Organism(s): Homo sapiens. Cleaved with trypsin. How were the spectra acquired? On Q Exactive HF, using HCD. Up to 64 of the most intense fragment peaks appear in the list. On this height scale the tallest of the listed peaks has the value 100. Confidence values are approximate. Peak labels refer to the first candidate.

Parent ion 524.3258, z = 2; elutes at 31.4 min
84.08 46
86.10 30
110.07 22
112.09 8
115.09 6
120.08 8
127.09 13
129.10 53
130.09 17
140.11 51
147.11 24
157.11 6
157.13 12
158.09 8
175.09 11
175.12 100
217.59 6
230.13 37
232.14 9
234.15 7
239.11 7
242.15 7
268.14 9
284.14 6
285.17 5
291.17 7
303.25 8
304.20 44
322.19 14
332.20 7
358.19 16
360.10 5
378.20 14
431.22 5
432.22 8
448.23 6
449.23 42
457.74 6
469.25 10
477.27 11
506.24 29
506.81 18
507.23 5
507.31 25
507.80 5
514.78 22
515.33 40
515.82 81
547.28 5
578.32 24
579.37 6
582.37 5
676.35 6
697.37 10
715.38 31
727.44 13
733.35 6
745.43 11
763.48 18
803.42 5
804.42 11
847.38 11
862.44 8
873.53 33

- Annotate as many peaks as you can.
  y1 at 175.12, p-NH3^2+ at 515.82, imm K-NH3 at 84.08, p-H2O^2+ at 515.33, b7 at 873.53, imm L/I at 86.10, y6 at 763.48, b6 at 745.43, b2-NH3 at 268.14, imm R-NH3 at 112.09, y1-NH3 at 158.09, y4 at 579.37, y1-H2O at 157.11, b5 at 582.37, b2 at 285.17

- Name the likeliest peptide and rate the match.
  QRAILYKR - very high